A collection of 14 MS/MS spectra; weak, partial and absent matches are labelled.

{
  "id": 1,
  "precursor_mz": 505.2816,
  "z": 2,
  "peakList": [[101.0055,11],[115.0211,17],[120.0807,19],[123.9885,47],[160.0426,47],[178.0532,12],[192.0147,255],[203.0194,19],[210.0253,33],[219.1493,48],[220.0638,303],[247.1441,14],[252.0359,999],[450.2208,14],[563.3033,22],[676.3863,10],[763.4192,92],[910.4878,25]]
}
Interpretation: VFSIISSEK (confidence 0.90)
Peak labels: 120.08 [imm. F] | 219.15 [a2+] | 247.14 [b2+] | 450.22 [y4+] | 563.30 [y5+] | 676.39 [y6+] | 763.42 [y7+] | 910.49 [y8+]

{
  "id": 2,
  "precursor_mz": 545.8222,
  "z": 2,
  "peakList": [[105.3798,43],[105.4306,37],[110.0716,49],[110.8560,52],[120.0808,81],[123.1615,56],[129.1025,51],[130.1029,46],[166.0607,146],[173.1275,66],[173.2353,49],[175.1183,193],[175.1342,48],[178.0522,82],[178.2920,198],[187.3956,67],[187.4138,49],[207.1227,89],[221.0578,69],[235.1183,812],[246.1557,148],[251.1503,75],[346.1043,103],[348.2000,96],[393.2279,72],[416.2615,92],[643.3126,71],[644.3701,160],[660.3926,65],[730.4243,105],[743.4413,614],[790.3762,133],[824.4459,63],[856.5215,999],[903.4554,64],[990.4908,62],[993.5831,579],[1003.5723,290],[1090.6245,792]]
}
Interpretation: LHPPVTAISR (confidence 0.90)
Peak labels: 110.07 [imm. H] | 175.12 [y1+] | 251.15 [b2+] | 348.20 [b3+] | 743.44 [y7+]

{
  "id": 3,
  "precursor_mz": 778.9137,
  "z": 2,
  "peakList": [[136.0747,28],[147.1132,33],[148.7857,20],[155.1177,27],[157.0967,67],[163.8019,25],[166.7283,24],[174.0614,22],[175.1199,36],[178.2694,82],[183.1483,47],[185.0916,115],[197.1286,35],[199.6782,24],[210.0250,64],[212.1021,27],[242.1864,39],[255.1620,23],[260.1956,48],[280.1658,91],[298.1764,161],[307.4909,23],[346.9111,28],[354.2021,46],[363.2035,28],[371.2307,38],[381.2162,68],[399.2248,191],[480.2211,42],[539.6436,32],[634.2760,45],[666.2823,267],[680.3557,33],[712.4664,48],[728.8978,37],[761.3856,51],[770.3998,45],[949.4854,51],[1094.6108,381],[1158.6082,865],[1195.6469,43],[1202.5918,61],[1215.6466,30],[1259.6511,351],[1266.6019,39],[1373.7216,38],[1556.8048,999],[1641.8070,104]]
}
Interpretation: SPLTPSDM[Oxidation]PLLELK (confidence 0.90)
Peak labels: 147.11 [y1+] | 157.10 [a2+] | 185.09 [b2+] | 242.19 [y2-H2O+] | 260.20 [y2+] | 280.17 [b3-H2O+] | 298.18 [b3+] | 371.23 [y3-H2O+] | 381.22 [b4-H2O+] | 399.22 [b4+] | 712.47 [y6+] | 770.40 [parent-NH3++] | 1094.61 [y10-CH4SO+] | 1158.61 [y10+] | 1259.65 [y11+]

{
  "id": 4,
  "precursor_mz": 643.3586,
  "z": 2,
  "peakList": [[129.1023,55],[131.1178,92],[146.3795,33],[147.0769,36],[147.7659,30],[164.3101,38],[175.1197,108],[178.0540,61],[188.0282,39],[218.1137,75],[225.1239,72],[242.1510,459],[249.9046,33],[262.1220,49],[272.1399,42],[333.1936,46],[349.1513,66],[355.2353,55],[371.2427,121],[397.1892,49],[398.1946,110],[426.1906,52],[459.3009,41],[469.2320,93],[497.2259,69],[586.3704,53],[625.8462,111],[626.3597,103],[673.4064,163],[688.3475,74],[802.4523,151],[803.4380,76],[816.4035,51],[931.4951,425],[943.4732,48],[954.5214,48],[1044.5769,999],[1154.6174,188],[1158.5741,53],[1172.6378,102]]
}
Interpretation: LQIEESSKPVR (confidence 0.99)
Peak labels: 175.12 [y1+] | 225.12 [b2-NH3+] | 242.15 [b2+] | 355.24 [b3+] | 371.24 [y3+] | 586.37 [y5+] | 673.41 [y6+] | 802.45 [y7+] | 931.50 [y8+] | 1044.58 [y9+] | 1154.62 [y10-H2O+] | 1172.64 [y10+]

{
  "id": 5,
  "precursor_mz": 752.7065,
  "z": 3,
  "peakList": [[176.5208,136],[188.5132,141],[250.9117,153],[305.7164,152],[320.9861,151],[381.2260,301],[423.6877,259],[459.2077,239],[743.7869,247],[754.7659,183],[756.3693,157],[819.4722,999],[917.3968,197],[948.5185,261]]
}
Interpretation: C[Carbamidomethyl]TSSPAEIAMFLEPLDLPHK (confidence 0.60)
Peak labels: 381.23 [y3+] | 819.47 [y7+] | 917.40 [b9+] | 948.52 [y8+]

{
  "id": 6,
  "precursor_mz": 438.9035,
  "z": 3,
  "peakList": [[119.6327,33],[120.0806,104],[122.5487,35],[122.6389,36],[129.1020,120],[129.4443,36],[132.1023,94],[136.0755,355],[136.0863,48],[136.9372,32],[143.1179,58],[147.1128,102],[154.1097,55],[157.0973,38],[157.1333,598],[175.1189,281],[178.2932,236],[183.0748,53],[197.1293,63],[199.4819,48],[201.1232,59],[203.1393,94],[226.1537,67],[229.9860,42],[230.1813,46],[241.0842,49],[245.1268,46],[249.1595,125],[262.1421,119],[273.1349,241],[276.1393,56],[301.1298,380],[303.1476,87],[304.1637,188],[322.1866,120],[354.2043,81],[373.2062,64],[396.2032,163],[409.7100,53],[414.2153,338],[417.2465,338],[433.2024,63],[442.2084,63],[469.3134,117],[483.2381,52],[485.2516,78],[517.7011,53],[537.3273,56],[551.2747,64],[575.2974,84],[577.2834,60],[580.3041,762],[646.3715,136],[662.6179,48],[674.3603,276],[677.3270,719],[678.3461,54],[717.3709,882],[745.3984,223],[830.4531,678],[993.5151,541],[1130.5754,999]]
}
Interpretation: AIHYLHYIER (confidence 0.99)
Peak labels: 136.08 [imm. Y] | 157.13 [a2+] | 175.12 [y1+] | 273.13 [internal-HY-CO] | 301.13 [internal-HY] | 304.16 [y2+] | 322.19 [b3+] | 414.22 [internal-IHY] | 417.25 [y3+] | 485.25 [b4+] | 551.27 [internal-HYLH] | 580.30 [y4+] | 717.37 [y5+] | 830.45 [y6+] | 993.52 [y7+] | 1130.58 [y8+]

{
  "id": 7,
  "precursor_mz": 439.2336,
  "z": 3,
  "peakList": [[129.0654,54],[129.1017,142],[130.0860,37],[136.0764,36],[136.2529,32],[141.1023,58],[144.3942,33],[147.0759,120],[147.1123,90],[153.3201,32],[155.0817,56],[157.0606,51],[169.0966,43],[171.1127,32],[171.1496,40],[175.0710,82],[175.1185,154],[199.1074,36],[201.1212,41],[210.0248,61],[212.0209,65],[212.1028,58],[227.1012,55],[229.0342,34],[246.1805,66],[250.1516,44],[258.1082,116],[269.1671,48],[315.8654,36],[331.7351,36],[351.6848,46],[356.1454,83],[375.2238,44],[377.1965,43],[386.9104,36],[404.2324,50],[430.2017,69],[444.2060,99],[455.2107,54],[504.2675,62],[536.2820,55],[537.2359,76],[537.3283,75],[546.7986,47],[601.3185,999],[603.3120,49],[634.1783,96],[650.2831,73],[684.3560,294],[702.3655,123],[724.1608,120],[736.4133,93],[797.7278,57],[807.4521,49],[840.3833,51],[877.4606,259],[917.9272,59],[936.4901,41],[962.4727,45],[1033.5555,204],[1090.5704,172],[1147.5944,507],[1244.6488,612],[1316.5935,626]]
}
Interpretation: APGGPEAGAAHKPR (confidence 0.99)
Peak labels: 141.10 [a2+] | 169.10 [b2+] | 175.12 [y1+] | 212.10 [internal-PGG] | 258.11 [internal-EAG] | 269.17 [y4++] | 404.23 [y8++] | 537.33 [y4+] | 736.41 [y7+] | 807.45 [y8+] | 936.49 [y9+] | 1033.56 [y10+] | 1090.57 [y11+] | 1147.59 [y12+] | 1244.65 [y13+]

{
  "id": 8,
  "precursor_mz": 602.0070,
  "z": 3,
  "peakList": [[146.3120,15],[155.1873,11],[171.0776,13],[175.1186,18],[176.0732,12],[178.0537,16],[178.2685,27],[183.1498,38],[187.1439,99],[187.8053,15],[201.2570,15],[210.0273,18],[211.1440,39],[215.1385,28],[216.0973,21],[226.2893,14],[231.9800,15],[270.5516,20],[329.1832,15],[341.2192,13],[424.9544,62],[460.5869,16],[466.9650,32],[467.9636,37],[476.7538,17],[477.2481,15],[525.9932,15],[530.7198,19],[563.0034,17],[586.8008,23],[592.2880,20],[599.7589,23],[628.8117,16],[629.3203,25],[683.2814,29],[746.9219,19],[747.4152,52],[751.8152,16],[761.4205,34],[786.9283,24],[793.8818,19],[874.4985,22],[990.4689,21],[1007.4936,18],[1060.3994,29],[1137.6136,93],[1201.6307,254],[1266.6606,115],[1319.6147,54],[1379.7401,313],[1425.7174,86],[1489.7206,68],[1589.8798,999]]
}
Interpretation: TLPILEGKPPERPSNR (confidence 0.90)
Peak labels: 175.12 [y1+] | 183.15 [internal-LP-CO] | 187.14 [a2+] | 211.14 [internal-LP] | 215.14 [b2+] | 476.75 [y8++] | 746.92 [y13++] | 786.93 [y14-NH3++] | 1137.61 [y10+] | 1266.66 [y11+] | 1379.74 [y12+] | 1589.88 [y14+]

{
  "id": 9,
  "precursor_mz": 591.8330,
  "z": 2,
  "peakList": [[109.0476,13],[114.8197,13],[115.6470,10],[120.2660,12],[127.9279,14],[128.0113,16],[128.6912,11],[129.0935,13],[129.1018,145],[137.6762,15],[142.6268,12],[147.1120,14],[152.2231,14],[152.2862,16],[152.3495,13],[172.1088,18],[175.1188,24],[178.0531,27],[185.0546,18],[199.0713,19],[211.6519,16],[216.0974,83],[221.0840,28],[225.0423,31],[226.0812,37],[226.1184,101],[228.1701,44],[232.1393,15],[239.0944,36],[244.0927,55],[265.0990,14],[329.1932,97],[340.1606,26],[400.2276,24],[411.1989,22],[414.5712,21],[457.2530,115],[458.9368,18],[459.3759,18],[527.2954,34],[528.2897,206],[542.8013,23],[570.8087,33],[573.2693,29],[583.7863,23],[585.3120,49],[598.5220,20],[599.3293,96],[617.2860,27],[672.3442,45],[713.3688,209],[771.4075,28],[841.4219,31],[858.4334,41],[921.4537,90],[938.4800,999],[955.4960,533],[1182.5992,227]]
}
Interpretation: VKPSVSPANQR (confidence 0.99)
Peak labels: 175.12 [y1+] | 228.17 [b2+] | 411.20 [internal-PANQ] | 585.31 [y5+] | 672.34 [y6+] | 771.41 [y7+] | 841.42 [y8-NH3+] | 858.43 [y8+] | 938.48 [y9-NH3+] | 955.50 [y9+]

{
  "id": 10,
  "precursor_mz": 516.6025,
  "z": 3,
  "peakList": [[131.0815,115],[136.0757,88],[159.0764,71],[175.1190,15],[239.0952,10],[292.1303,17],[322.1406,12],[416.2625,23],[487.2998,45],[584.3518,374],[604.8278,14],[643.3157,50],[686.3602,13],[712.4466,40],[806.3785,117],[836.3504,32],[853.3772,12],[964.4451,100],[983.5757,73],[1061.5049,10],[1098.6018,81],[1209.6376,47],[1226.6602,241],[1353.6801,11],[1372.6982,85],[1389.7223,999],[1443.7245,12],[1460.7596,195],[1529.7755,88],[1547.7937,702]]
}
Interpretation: SAYQDRDKPAQIR (confidence 0.99)
Peak labels: 131.08 [a2+] | 136.08 [imm. Y] | 159.08 [b2+] | 175.12 [y1+] | 292.13 [internal-YQ] | 322.14 [b3+] | 416.26 [y3+] | 487.30 [y4+] | 584.35 [y5+] | 604.83 [y10-H2O++] | 686.36 [y11-H2O++] | 712.45 [y6+] | 836.35 [b7+] | 964.45 [b8+] | 983.58 [y8+] | 1061.50 [b9+] | 1098.60 [y9+] | 1209.64 [y10-NH3+] | 1226.66 [y10+] | 1372.70 [y11-NH3+] | 1389.72 [y11+] | 1443.72 [y12-NH3+] | 1460.76 [y12+] | 1547.79 [parent+]

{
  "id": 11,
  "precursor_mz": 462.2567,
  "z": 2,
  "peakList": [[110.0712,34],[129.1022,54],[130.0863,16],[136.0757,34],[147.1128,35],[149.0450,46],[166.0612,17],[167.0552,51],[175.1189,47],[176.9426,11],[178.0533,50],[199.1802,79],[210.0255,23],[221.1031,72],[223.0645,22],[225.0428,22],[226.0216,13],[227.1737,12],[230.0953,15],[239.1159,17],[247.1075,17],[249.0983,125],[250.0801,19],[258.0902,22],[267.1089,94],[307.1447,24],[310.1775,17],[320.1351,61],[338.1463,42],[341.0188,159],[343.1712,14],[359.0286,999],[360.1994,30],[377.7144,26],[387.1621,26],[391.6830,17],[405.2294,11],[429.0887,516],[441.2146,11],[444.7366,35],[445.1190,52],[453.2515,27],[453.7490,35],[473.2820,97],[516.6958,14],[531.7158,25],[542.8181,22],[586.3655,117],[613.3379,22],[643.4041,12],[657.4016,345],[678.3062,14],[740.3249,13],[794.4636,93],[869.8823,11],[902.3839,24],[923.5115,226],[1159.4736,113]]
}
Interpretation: EHALLNAR (confidence 0.99)
Peak labels: 110.07 [imm. H] | 175.12 [y1+] | 239.12 [a2+] | 249.10 [b2-H2O+] | 267.11 [b2+] | 320.14 [b3-H2O+] | 338.15 [b3+] | 343.17 [y3-NH3+] | 360.20 [y3+] | 453.25 [parent-H2O++] | 473.28 [y4+] | 586.37 [y5+] | 657.40 [y6+] | 794.46 [y7+] | 923.51 [parent+]

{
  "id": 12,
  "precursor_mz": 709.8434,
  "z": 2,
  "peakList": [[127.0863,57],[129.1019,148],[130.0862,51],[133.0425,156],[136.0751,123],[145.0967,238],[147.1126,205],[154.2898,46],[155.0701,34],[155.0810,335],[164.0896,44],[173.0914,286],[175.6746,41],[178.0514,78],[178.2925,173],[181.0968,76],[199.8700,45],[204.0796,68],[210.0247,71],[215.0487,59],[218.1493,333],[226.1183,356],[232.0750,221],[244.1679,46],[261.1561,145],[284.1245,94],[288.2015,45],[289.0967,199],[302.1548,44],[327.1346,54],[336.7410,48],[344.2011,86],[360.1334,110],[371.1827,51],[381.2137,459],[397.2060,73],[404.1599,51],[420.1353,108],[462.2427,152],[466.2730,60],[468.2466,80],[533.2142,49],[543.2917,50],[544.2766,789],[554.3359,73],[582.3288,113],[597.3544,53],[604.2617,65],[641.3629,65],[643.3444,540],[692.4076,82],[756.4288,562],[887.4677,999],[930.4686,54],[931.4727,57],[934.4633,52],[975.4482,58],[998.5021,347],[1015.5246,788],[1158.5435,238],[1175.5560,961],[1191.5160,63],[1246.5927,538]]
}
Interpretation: ATAC[Carbamidomethyl]QMLVYYAK (confidence 0.99)
Peak labels: 129.10 [y1-H2O+] | 130.09 [y1-NH3+] | 133.04 [imm. C(cam)] | 136.08 [imm. Y] | 145.10 [a2+] | 147.11 [y1+] | 155.08 [b2-H2O+] | 173.09 [b2+] | 204.08 [internal-AC[Carbamidomethyl]-CO] | 218.15 [y2+] | 226.12 [b3-H2O+] | 232.08 [internal-AC[Carbamidomethyl]] | 289.10 [internal-C[Carbamidomethyl]Q] | 327.13 [internal-YY] | 344.20 [internal-MLV] | 360.13 [internal-AC[Carbamidomethyl]Q] | 381.21 [y3+] | 404.16 [b4+] | 420.14 [internal-C[Carbamidomethyl]QM] | 544.28 [y4+] | 643.34 [y5+] | 756.43 [y6+] | 887.47 [y7+] | 998.50 [y8-NH3+] | 1015.52 [y8+] | 1175.56 [y9+] | 1246.59 [y10+]

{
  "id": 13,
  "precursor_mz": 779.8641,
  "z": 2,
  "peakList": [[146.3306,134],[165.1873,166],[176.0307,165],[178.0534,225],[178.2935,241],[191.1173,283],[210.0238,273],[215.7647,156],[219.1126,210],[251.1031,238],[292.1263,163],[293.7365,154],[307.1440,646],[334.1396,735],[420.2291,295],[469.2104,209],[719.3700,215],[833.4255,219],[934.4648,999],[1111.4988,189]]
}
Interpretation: FADYQTNGEIIC[Carbamidomethyl]K (confidence 0.99)
Peak labels: 191.12 [a2+] | 219.11 [b2+] | 307.14 [y2+] | 334.14 [b3+] | 420.23 [y3+] | 719.37 [y6+] | 833.43 [y7+] | 934.46 [y8+]

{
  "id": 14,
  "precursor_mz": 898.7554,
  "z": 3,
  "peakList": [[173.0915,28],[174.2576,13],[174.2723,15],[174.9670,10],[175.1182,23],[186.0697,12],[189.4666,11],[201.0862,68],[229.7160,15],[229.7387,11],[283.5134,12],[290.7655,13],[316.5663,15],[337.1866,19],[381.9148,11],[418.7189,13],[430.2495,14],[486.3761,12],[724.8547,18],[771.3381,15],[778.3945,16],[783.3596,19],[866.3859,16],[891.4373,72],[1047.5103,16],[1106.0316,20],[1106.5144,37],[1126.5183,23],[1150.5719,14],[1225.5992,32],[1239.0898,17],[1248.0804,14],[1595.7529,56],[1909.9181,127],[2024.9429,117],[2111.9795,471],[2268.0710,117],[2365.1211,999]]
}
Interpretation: AEEPGVSDQSVFSSEREVLQESER (confidence 0.90)
Peak labels: 173.09 [a2+] | 175.12 [y1+] | 201.09 [b2+] | 724.85 [y12++] | 891.44 [y15++] | 1106.03 [y19++] | 1595.75 [y13+] | 1909.92 [y16+] | 2024.94 [y17+] | 2111.98 [y18+] | 2268.07 [y20+] | 2365.12 [y21+]

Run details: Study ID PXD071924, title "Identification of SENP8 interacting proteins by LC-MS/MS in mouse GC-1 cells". Sample from Mus musculus. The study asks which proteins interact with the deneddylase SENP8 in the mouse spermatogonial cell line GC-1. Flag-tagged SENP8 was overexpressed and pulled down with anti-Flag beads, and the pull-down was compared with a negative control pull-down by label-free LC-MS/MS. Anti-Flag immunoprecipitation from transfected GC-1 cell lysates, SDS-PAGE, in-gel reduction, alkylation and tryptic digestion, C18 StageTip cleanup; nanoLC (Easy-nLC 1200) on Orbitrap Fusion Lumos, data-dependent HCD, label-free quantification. Proteins were digested with trypsin. Acquisition instrument: Orbitrap Fusion Lumos. Multiply charged fragments may be listed at their singly charged m/z, since the data were charge-deconvoluted.